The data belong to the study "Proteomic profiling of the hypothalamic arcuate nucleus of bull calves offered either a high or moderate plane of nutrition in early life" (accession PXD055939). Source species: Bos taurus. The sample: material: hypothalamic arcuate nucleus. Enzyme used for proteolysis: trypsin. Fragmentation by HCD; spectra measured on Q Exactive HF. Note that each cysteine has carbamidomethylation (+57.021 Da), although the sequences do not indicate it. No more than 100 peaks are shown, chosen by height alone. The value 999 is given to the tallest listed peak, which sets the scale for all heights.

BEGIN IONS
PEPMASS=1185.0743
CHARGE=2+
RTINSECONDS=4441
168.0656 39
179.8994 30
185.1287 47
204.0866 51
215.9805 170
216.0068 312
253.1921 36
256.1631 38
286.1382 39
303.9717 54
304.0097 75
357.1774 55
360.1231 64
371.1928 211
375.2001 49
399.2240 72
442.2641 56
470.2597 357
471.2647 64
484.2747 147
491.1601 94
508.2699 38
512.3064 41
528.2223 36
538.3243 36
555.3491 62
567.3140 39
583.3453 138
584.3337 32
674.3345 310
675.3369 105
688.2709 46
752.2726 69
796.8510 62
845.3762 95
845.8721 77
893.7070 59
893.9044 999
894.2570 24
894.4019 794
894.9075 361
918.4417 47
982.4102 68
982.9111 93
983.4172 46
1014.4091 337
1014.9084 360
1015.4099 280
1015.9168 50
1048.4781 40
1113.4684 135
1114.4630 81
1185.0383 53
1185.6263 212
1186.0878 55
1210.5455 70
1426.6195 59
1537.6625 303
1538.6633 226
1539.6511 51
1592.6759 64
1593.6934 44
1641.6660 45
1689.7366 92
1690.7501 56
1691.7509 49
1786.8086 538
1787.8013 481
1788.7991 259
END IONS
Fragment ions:
mz,ion
674.33,y6
796.85,y14^2+
1689.74,y15 +P
845.38,y15^2+
1786.81,y16 +P
893.90,y16^2+
185.13,b2 +AI
399.22,b4 +VD
470.26,b5 +A
583.35,b6 +L
442.26,a5
555.35,a6
286.14,int VDA
471.26,b5 isotope
675.34,y6 isotope
845.87,y15^2+ isotope
894.40,y16^2+ isotope
894.91,y16^2+ 2nd isotope
1690.75,y15 isotope
1691.75,y15 2nd isotope
1787.80,y16 isotope
1788.80,y16 2nd isotope
Best match: AIVDALPPPCESACTIPTDVDK
Probability correct: 90%
Elemental formula: C101H165N25O36S2 | Monoisotopic mass: 2368.1290 Da | Mass error: +2.1 ppm | Intensity explained: 53% | Protein's organism: Bos taurus | Measured neutral mass: 2368.134 Da | Order not shown by the fragments: A1-I2, V3-D4, P9-I16, P17-K22